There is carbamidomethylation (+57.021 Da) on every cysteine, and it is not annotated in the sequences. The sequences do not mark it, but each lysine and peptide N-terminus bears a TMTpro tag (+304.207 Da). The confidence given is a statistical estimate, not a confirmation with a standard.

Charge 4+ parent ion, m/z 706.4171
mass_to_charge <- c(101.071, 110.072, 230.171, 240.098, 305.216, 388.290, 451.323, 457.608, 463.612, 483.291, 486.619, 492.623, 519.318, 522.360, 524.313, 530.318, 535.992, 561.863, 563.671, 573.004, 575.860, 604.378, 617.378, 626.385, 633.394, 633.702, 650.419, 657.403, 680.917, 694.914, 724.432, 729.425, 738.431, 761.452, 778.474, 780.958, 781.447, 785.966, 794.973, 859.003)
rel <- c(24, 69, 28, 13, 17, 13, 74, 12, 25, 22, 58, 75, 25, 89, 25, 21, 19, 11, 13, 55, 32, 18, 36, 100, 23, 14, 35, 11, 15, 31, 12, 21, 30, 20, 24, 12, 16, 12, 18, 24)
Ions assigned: y1 at 451.323; y2 at 522.360; y3 at 650.419; y4 at 778.474; b4++ at 519.318; b5++ at 575.860; b6++ at 626.385; b7++ at 694.914; b7+++ at 463.612; b8++ at 738.431; b8+++ at 492.623; b9++ at 794.973; b9+++ at 530.318; b10++ at 859.003; b10+++ at 573.004; y3-NH3 at 633.394; y4-NH3 at 761.452; b6-H2O++ at 617.378; b8-H2O++ at 729.425; b9-H2O++ at 785.966; KGN internal at 604.378; immonium Q at 101.071; immonium H at 110.072; cleaved tag at 305.216
Interpretation: EKGNLTHSLQVTQQQAK
Probability correct: 99%
Modified residues: only the fixed ones
Formula: C104[13C]21H211N29[15N]6O37
Theoretical neutral mass: 2821.6232 Da
Error: +5.7 ppm
Share of listed intensity explained: 75%
Backbone bonds with an ion: 11 of 16
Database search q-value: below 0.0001
Protein: Rootletin (Crocc, Q8CJ40)
Location: 605-621
Species: Mus musculus
Precursor neutral mass: 2821.639 Da

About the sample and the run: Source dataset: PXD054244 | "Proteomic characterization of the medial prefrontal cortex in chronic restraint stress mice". Organism(s): Mus musculus. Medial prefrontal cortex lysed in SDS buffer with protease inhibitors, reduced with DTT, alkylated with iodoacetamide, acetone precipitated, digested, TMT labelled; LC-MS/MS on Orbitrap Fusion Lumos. Sample conditions: material: medial prefrontal cortex. The proteins underwent trypsin digestion. Instrument | Orbitrap Fusion Lumos.